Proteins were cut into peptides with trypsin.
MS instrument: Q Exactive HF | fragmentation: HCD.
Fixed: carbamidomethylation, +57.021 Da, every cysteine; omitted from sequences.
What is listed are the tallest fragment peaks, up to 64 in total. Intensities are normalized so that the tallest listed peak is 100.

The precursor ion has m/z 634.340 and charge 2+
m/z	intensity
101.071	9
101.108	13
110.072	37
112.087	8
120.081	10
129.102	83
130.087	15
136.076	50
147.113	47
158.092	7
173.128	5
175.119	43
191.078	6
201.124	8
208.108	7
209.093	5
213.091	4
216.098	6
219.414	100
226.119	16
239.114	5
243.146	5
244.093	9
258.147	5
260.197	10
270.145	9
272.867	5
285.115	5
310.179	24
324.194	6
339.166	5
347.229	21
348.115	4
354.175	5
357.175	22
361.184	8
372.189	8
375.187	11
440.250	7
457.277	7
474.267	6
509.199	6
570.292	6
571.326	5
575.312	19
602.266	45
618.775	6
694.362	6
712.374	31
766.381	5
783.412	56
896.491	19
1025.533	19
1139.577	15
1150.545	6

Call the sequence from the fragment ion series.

The precursor is at m/z 634.340, its charge is 2+, and its neutral mass is 1266.665 Da.

Reading the y ions from the C-terminus, with water plus a proton (19.018) as the start:
y1 175.119: +156.101 = R
y 361.184: +186.065 = a gap (could be W, or A + D, or E + G, in either order)
y 474.267: +113.083 = L/I
y 575.312: +101.045 = T
y 712.374: +137.062 = H
y 783.412: +71.038 = A
y 896.491: +113.079 = L/I
y 1025.533: +129.042 = E
y 1139.577: +114.044 = N
Going from the last y ion to the whole peptide (MH+): 128.10 = K

b series, N-terminal end first, starting from the mass of a proton (1.007):
b2 243.146: +242.139 = a gap (could be E + L/I, or K + N, in either order)
b3 372.189: +129.043 = E

So far the sequence reads KNELAHTL(186.065 Da)R, with masses in place of the unread parts. I and L are not distinguished.

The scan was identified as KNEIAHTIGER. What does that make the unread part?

GE weighs 186.064, for the gap of 186.065.
The whole peptide comes to 1266.668 Da, against 1266.665 measured.

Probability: 0.99
Peak labels:
175.119,y1
361.184,y3
474.267,y4
575.312,y5
712.374,y6
783.412,y7
896.491,y8
1025.533,y9
1139.577,y10
570.292,y10 2+
243.146,b2
372.189,b3
158.092,y1-NH3
694.362,y6-H2O
766.381,y7-NH3
226.119,b2-NH3
354.175,b3-H2O
270.145,b5-NH3 2+
101.108,a1
339.166,internal NEI-H2O
357.175,internal NEI
110.072,immonium H
112.087,immonium R-NH3